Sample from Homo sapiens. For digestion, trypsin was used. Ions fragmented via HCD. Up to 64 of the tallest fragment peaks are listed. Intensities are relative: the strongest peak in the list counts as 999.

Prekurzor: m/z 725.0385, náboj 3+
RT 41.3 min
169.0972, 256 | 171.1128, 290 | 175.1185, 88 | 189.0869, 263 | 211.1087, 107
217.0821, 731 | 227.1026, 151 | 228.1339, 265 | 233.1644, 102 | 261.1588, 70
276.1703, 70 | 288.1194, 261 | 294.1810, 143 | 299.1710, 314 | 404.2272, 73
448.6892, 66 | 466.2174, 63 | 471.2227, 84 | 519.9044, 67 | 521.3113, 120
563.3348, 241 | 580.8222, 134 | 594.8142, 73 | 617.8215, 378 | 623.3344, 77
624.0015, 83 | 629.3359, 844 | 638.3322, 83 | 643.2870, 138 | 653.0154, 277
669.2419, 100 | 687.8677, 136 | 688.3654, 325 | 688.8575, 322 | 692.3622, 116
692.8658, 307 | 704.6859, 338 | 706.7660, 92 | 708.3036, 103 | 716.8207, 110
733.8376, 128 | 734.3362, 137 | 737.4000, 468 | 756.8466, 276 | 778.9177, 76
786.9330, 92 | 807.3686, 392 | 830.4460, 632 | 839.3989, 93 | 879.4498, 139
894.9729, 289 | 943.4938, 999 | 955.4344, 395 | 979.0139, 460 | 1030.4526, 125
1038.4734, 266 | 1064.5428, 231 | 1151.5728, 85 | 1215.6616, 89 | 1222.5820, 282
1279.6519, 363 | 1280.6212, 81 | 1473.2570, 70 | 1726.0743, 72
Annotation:
y1 +R 175.12
y9^2 580.82
y10^2 +D 638.33
y11^2 +V 687.87
y12^2 +V 737.40
y13^2 +V 786.93
y14^2 +S 830.45
y15^2 +E 894.97
y16^2 +P 943.49
y17^2 +A 979.01
y17^3 653.02
b2 +SE 217.08
b3 +A 288.12
y10-H2O^2 629.34
a2 189.09
What it could be:
1. SEAPESVVVDYNNRKPVNR: 0.99
Molecular formula: C92H149N29O32; Calculated mass: 2172.0923 Da; Explained intensity: 41%; Observed mass: 2172.094 Da; Order taken from the database: S1-E2, Y11-N18